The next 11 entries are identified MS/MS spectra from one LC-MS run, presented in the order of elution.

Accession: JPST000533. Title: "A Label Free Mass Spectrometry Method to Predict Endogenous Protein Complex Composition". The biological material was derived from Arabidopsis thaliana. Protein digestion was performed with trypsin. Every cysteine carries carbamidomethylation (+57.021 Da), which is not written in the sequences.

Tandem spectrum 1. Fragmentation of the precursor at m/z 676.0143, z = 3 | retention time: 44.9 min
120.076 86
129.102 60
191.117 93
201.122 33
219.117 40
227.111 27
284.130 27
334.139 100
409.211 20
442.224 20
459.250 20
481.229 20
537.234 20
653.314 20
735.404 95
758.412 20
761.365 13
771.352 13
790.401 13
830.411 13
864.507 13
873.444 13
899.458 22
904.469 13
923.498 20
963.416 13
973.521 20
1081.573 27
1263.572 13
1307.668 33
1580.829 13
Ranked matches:
1) AFDLGSKPEGTSTPTKDFK, probability 0.90
Annotation: y1-H2O+ at 129.10 | a2+ at 191.12 | b2+ at 219.12 | b3+ at 334.14 | y3+ at 409.21 | y6+ at 735.40 | y15++ at 790.40 | y17++ at 904.47 | y8+ at 923.50 | y10+ at 1081.57 | y12+ at 1307.67

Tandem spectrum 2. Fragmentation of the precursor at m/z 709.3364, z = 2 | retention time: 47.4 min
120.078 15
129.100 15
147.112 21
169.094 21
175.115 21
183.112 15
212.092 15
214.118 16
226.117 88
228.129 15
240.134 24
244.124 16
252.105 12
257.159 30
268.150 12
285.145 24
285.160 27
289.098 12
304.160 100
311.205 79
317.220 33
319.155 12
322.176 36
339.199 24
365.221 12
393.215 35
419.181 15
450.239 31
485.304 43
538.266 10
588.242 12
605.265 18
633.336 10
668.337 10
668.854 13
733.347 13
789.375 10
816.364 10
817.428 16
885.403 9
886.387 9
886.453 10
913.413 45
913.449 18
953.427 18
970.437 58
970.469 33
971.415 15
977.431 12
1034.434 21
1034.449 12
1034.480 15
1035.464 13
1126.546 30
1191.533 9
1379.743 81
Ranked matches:
1) GAVGVGPM(ox)QWDER, probability 0.99
Annotation: a4+ at 257.16 | b4+ at 285.16 | y2+ at 304.16 | y3+ at 419.18 | y4-NH3+ at 588.24 | y4+ at 605.27 | y6-CH4SO+ at 816.36 | y7-CH4SO+ at 913.41 | y8-CH4SO+ at 970.44 | y7+ at 977.43 | y8+ at 1034.43

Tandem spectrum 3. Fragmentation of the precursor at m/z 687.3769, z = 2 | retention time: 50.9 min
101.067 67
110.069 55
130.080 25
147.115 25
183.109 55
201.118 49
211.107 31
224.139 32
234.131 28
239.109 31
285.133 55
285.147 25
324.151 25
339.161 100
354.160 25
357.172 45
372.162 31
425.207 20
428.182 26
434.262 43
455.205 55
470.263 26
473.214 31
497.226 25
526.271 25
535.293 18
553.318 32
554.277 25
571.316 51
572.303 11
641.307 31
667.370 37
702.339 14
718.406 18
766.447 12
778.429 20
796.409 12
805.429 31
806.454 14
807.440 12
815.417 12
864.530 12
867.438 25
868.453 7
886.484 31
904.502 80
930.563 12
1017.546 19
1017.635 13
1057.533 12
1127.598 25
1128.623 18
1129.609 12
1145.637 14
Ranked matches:
1) EVQLVSFHTVSK, probability 0.99
Annotation: immonium H at 110.07 | y1+ at 147.12 | b2-H2O+ at 211.11 | b3-H2O+ at 339.16 | b3+ at 357.17 | y4+ at 434.26 | b4+ at 470.26 | internal SFHT at 473.21 | y5-H2O+ at 553.32 | y5+ at 571.32 | y7+ at 805.43 | y8-H2O+ at 886.48 | y8+ at 904.50 | y10-NH3+ at 1128.62 | y10+ at 1145.64

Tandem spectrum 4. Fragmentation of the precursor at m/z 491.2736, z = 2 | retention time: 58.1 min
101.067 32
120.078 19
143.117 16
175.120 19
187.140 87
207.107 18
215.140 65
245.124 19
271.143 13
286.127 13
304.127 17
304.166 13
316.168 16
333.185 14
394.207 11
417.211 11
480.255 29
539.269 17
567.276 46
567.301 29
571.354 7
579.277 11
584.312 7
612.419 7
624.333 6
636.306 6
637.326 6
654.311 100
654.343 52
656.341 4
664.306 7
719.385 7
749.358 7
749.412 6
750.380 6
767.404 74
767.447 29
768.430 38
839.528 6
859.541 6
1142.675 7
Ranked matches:
1) TLLSSFASR, probability 0.99
Annotation: immonium F at 120.08 | y1+ at 175.12 | b2+ at 215.14 | y2-NH3+ at 245.12 | y3+ at 333.19 | y4+ at 480.26 | y6-H2O+ at 636.31 | y6+ at 654.31 | y7-NH3+ at 750.38 | y7+ at 767.40

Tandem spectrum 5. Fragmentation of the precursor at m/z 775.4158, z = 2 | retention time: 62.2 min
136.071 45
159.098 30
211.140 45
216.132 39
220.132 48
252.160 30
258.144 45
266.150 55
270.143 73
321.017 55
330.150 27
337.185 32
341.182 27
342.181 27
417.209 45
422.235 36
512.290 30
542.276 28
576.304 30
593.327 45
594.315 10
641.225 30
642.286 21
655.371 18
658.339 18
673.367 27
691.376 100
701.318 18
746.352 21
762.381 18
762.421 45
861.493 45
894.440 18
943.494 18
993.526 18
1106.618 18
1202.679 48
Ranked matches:
1) ISM(ox)PIMVAPTAFQK, probability 0.90
Annotation: y2-NH3+ at 258.14 | internal APT at 270.14 | b3-H2O+ at 330.15 | internal APTA at 341.18 | y3+ at 422.24 | internal PIMVA at 512.29 | y5-H2O+ at 576.30 | y11-NH3++ at 593.33 | y5+ at 594.32 | y6-H2O+ at 673.37 | y6+ at 691.38 | y7+ at 762.42 | y8+ at 861.49 | y11+ at 1202.68

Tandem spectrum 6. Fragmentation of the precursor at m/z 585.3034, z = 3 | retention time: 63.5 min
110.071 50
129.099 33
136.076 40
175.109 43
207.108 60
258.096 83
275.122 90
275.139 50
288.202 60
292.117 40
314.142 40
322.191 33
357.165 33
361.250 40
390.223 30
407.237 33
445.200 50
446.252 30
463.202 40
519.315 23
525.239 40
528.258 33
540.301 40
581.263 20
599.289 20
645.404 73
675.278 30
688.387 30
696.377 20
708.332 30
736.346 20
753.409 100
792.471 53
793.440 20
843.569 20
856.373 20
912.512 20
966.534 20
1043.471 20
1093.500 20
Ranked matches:
1) HHSTPDLSSFANVLTK, probability 0.90
Annotation: immonium H at 110.07 | b2+ at 275.12 | y3+ at 361.25 | b4-H2O+ at 445.20 | b4+ at 463.20 | y10++ at 540.30 | y6+ at 645.40 | b6+ at 675.28 | y7+ at 792.47 | y9+ at 966.53

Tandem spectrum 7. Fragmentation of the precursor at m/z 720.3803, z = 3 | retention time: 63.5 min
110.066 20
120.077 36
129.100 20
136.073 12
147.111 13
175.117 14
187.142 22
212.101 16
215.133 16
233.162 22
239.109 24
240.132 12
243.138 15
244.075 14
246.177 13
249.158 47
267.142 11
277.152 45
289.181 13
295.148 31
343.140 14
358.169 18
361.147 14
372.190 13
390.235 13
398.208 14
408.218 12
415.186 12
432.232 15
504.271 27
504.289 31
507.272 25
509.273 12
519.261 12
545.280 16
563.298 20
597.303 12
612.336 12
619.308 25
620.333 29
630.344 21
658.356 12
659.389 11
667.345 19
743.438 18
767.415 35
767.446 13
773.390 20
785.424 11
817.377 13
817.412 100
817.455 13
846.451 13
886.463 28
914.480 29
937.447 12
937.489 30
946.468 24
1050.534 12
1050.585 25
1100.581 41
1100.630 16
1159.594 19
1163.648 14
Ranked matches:
1) TLTGKEIEIDIEPTDTIDR, probability 0.90
Annotation: y1+ at 175.12 | a2+ at 187.14 | y4+ at 504.27 | b6-H2O+ at 612.34 | y5+ at 619.31 | b6+ at 630.34 | b7+ at 743.44 | y7+ at 817.41 | b10+ at 1100.58

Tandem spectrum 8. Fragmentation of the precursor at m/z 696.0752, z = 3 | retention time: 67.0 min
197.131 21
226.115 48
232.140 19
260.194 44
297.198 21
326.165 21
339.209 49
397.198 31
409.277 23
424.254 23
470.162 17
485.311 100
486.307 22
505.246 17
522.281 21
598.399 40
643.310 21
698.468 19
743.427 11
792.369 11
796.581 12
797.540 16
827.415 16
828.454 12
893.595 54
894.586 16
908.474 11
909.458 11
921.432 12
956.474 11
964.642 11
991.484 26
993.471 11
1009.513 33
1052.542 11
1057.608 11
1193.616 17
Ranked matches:
1) STDKPNPPATIAPVVLPQLK, probability 0.90
Annotation: internal PV at 197.13 | y2+ at 260.19 | y4+ at 485.31 | b10++ at 505.25 | y5+ at 598.40 | b6+ at 643.31 | y8+ at 893.60 | y9+ at 964.64 | b10-H2O+ at 991.48 | b10+ at 1009.51 | b12+ at 1193.62

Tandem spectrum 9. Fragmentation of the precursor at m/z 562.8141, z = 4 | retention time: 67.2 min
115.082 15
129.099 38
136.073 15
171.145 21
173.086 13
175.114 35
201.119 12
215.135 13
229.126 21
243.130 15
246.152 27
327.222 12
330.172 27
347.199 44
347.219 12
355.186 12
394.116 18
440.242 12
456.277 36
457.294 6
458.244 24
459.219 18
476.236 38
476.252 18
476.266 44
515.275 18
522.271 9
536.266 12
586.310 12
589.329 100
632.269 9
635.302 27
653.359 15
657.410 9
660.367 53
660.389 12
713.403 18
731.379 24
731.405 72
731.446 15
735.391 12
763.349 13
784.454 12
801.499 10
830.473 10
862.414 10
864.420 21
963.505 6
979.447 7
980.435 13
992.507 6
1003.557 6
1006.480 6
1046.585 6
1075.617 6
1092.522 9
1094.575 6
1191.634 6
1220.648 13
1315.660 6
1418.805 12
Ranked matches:
1) VVKEVTGAKYDDLVAAIETAR, probability 0.99
Annotation: immonium Y at 136.07 | y2-NH3+ at 229.13 | y2+ at 246.15 | y3-NH3+ at 330.17 | y3+ at 347.20 | b4+ at 456.28 | y4-H2O+ at 458.24 | y4-NH3+ at 459.22 | y4+ at 476.25 | y5+ at 589.33 | y6+ at 660.37 | y7-H2O+ at 713.40 | y7+ at 731.41 | b8+ at 784.45 | y8+ at 830.47 | b10+ at 1075.62

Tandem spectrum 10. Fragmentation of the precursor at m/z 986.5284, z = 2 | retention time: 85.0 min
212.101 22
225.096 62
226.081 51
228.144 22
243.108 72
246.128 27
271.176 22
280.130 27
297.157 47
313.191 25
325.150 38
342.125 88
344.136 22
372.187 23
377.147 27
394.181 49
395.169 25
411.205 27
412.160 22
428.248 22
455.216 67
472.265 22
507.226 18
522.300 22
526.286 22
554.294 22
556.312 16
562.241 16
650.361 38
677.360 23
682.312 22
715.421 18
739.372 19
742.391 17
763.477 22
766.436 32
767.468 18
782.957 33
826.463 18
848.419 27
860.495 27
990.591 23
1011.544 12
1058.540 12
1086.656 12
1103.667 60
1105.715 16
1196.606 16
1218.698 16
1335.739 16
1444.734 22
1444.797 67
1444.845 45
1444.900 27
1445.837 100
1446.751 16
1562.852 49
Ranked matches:
1) QNVSVPEDLVQIQAYLR, probability 0.90
Annotation: b2-H2O+ at 225.10 | b2-NH3+ at 226.08 | b2+ at 243.11 | y2-NH3+ at 271.18 | internal IQA at 313.19 | b3-NH3+ at 325.15 | b4-H2O+ at 411.21 | internal PEDL at 455.22 | y4+ at 522.30 | y5+ at 650.36 | y8+ at 990.59 | y9-NH3+ at 1086.66 | y9+ at 1103.67 | y10+ at 1218.70 | y12+ at 1444.80

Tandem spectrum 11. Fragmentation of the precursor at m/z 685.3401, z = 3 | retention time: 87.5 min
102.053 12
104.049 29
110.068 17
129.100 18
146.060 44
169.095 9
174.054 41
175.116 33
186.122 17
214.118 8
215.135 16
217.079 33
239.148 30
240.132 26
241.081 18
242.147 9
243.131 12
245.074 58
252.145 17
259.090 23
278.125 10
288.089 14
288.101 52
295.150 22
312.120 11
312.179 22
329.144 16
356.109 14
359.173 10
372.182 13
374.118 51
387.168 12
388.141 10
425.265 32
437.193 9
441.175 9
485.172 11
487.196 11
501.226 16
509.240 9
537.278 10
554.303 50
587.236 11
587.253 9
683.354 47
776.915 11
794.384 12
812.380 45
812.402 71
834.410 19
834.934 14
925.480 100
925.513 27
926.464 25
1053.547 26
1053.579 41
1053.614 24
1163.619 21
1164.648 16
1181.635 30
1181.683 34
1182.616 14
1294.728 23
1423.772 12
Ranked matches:
1) (ac)-MNVDEEIQKLEEEIHR, probability 0.99
Annotation: y1+ at 175.12 | internal NV at 214.12 | b2+ at 288.10 | y2-NH3+ at 295.15 | y2+ at 312.18 | a3+ at 359.17 | b3+ at 387.17 | y3+ at 425.27 | b4-NH3+ at 485.17 | internal LEEE at 501.23 | internal EEIH at 509.24 | y4-NH3+ at 537.28 | y4+ at 554.30 | y5+ at 683.35 | y12++ at 776.92 | y6-H2O+ at 794.38 | y6+ at 812.38 | y13++ at 834.41 | y7+ at 925.48 | y8+ at 1053.58 | y9-H2O+ at 1163.62 | y9+ at 1181.64 | y10+ at 1294.73 | y11+ at 1423.77